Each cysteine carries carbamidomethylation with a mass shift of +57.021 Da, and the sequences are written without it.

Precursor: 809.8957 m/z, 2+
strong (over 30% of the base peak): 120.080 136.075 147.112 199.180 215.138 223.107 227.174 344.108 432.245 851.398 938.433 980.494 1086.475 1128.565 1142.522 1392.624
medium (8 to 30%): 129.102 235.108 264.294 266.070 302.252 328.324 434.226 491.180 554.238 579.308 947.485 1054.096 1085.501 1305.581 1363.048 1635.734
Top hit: ILSYGFSGGNETAFR (90%)
Mods: none
Calculated monoisotopic mass: 1617.7787 Da
Bond coverage: 6 of 14
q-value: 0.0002
From protein: CubicO group peptidase, beta-lactamase class C family (SAMN05444388_11587, A0A1M5V194)
Position in protein: 305-319
Observed mass: 1617.777 Da
Peak labels: 851.398 is y8, 938.433 is y9, 1085.501 is y10, 1142.522 is y11, 1305.581 is y12, 1392.624 is y13, 227.174 is b2, 199.180 is a2, 235.108 is internal FS, 120.080 is immonium F, 136.075 is immonium Y

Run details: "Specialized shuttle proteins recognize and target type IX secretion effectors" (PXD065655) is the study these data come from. Material from Flavobacterium johnsoniae was analysed. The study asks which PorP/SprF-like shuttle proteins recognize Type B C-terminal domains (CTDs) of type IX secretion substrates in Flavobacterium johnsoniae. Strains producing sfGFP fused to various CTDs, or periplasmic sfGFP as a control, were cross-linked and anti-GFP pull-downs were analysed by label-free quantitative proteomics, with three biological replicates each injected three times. Recorded for this sample: strain: CJ1827 (streptomycin-resistant derivative of ATCC 17061); material: cell lysate; medium: Casitone Yeast Extract (CYE); extract: anti-GFP co-immunoprecipitation after DSSO cross-linking. Enzyme used for proteolysis: trypsin. The instrument used was Q Exactive Plus. These are deconvoluted peaks, so an ion of higher charge, the precursor included, can appear at its 1+ m/z.